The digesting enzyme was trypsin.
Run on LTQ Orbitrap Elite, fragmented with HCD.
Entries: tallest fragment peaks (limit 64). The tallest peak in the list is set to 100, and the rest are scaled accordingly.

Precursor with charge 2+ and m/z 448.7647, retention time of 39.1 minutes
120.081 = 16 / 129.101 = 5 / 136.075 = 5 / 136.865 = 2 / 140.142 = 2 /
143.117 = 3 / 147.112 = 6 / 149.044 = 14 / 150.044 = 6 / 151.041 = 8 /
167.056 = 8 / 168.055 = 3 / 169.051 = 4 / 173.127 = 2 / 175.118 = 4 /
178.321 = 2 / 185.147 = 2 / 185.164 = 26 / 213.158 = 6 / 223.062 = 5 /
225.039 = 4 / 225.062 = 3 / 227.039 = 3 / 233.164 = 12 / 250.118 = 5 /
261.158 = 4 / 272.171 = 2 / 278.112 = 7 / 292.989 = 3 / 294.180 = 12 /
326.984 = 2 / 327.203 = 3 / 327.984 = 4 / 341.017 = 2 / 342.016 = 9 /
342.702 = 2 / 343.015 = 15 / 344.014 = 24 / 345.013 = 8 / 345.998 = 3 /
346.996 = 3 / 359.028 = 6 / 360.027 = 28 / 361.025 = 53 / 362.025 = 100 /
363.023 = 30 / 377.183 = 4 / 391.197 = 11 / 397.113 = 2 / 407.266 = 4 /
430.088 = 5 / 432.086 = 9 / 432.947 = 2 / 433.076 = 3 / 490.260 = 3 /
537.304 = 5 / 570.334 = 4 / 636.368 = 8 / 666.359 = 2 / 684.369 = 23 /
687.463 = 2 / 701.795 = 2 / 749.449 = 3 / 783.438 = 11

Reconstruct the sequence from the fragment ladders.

The precursor at m/z 448.7647, charge 2+, has a neutral mass of 895.515 Da.

From a start of water plus a proton (19.018), the y ions read from the C-terminal end:
y1 147.112: +128.094 = K
y2 294.180: +147.068 = F
y3 407.266: +113.086 = L/I
y4 570.334: +163.068 = Y
y5 684.369: +114.035 = N
y6 783.438: +99.069 = V
What is left from the last y ion to MH+: 113.08 = L/I

Start at 1.007 (a proton) and follow the b series from the N-terminus:
b2 213.158: +212.151 = a mass that would fit L/I + V
b3 327.203: +114.045 = N
b4 490.260: +163.057 = Y
Difference between MH+ less water and the last b ion: 388.25 = a gap that this step does not resolve

This spectrum was matched to LVNYLFK, which has a computed mass of 895.517 Da. Note that the steps do not separate L from I.

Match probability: 99%
Marked peaks:
120.081 → immonium F
129.101 → y1-H2O
136.075 → immonium Y
147.112 → y1
185.164 → a2
213.158 → b2
294.180 → y2
327.203 → b3
377.183 → internal-VNY
391.197 → internal-NYL
407.266 → y3
490.260 → b4
570.334 → y4
684.369 → y5
783.438 → y6